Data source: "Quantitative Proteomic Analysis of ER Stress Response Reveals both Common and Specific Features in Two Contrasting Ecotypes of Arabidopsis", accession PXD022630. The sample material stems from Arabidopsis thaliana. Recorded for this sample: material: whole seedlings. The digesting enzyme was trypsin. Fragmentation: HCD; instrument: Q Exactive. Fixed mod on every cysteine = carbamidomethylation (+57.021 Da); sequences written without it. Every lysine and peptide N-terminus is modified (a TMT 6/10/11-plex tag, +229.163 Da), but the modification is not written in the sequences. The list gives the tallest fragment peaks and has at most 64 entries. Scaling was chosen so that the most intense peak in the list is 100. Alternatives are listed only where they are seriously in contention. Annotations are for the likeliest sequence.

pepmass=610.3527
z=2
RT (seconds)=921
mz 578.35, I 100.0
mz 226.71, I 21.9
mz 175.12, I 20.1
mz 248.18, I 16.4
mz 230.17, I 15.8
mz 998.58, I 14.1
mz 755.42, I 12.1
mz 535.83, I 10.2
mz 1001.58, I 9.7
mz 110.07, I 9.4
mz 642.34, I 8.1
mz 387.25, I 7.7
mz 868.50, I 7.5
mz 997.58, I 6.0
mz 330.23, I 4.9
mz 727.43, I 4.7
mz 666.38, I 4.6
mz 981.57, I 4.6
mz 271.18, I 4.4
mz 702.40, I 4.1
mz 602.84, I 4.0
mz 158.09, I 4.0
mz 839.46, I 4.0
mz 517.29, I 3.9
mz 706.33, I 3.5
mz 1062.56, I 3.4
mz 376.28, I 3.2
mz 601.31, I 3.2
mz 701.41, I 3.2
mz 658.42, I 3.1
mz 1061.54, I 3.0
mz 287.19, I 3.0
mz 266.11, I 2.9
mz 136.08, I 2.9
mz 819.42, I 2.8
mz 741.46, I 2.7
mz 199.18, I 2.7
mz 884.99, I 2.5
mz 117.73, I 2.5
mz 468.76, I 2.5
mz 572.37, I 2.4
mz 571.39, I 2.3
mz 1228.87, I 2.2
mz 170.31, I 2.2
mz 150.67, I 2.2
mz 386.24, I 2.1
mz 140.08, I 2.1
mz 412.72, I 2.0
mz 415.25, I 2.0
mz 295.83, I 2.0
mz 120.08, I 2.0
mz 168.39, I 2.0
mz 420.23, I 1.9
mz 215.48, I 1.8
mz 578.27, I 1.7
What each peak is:
y1	175.12
y5	571.39
y6	658.42
b1	287.19
b2	415.25
b6	819.42
y1-NH3	158.09
y2-NH3	271.18
y7-CH4SO	741.46
b5-CH4SO	642.34
b6-CH4SO	755.42
b7-CH4SO	868.50
a2	387.25
precursor-CH4SO(2+)	578.35
whole tag	230.17
Candidate: GQM(ox)SGILLR
Posterior probability: 0.90
Alternatives: -
Precursor mass error: -4.0 ppm; Intensity explained: 51%; Precursor neutral mass: 1218.691 Da; Order not shown by the fragments: G5-I6